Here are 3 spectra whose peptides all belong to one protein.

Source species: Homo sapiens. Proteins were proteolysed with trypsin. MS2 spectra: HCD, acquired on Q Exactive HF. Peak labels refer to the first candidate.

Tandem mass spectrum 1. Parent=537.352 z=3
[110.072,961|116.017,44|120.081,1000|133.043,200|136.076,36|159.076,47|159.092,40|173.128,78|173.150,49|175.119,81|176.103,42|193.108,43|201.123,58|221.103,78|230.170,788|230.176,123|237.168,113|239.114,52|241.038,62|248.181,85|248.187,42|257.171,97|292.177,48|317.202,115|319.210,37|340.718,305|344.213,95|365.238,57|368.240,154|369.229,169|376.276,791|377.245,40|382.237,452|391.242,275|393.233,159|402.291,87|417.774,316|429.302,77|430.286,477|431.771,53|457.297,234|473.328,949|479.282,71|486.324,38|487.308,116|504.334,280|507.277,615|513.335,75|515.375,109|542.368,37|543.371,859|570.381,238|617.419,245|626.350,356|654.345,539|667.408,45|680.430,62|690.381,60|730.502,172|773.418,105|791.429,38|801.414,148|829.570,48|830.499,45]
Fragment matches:
376.28	y_1 +K[+229.1629]
504.33	y_2 +Q
617.42	y_3 +L
730.50	y_4 +L
829.57	y_5 +V
317.20	b_1 +[+229.1629]-S
430.29	b_2 +L
543.37	b_3 +I
680.43	b_4 +H
340.72	b_4++
391.24	b_5++ +T
486.32	y_2-H2O
487.31	y_2-NH3
457.30	y_6-NH3++
382.24	b_5-H2O++
431.77	b_6-H2O++
402.29	a_2
515.38	a_3
173.13	internal TV-CO
201.12	internal TV
221.10	internal HT-H2O
239.11	internal HT
110.07	H immonium
230.17	intact tag
Rank 1: [+229.1629]-SLIHTVLLQK[+229.1629] (very high, 99%)

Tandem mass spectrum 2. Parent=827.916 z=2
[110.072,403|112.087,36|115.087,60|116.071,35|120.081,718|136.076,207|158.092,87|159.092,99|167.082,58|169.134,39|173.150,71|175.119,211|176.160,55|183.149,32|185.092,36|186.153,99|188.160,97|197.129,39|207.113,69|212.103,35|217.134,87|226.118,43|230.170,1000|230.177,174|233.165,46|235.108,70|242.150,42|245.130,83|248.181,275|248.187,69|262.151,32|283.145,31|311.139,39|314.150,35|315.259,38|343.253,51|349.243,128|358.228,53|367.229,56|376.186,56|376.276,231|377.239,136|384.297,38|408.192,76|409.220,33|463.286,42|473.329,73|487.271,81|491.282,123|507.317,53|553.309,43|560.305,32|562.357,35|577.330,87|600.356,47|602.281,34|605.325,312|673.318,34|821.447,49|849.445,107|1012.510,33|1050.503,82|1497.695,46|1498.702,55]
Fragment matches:
175.12	y_1 +R
262.15	y_2 +S
409.22	y_3 +F
1050.50	y_8
377.24	b_1 +[+229.1629]-F
491.28	b_2 +N
605.33	b_3 +N
849.45	b_5 +PF
1012.51	b_6 +Y
158.09	y_1-NH3
349.24	a_1
463.29	a_2
577.33	a_3
821.45	a_5
408.19	internal PFY
112.09	R-NH3 immonium
120.08	F immonium
136.08	Y immonium
230.17	intact tag
Rank 1: [+229.1629]-FNNPFYFSFSR (very high, 99%)

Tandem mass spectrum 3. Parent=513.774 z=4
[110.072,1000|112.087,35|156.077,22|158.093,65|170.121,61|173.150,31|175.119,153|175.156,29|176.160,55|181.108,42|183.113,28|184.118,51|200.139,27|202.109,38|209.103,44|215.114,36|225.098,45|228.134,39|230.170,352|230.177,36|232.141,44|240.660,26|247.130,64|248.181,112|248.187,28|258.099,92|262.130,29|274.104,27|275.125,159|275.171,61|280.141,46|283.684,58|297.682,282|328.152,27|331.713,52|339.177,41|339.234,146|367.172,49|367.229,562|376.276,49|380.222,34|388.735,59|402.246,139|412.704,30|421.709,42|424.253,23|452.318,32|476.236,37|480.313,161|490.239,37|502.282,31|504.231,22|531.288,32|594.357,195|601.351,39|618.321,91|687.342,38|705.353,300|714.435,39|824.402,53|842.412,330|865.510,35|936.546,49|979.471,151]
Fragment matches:
175.12	y_1 +R
232.14	y_2 +G
402.25	y_4 +GL
531.29	y_5 +E
618.32	y_6 +S
705.35	y_7 +S
842.41	y_8 +H
421.71	y_8++
979.47	y_9 +H
490.24	y_9++
367.23	b_1 +[+229.1629]-H
184.12	b_1++
480.31	b_2 +L
240.66	b_2++
594.36	b_3 +N
297.68	b_3++
865.51	b_6 +LSA
936.55	b_7 +A
158.09	y_1-NH3
215.11	y_2-NH3
687.34	y_7-H2O
824.40	y_8-H2O
412.70	y_8-H2O++
388.74	b_5-H2O++
424.25	b_6-H2O++
339.23	a_1
452.32	a_2
181.11	internal AH-CO
200.14	internal LN-CO
209.10	internal AH
225.10	internal HS
228.13	internal LN
247.13	internal HH-CO
274.10	internal SEG
275.13	internal HH
280.14	internal AAH
367.17	internal SAAH
110.07	H immonium
112.09	R-NH3 immonium
230.17	intact tag
Rank 1: [+229.1629]-HLNLSAAHHHSSEGLGR (very high, 99%)

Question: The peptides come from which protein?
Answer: F-box/LRR-repeat protein 18 (FBXL18, Q96ME1).

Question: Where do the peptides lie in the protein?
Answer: SLIHTVLLQK (67-76), FNNPFYFSFSR (313-323), HLNLSAAHHHSSEGLGR (387-403).

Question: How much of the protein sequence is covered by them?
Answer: The protein has 718 residues and they cover 38 of them (5%).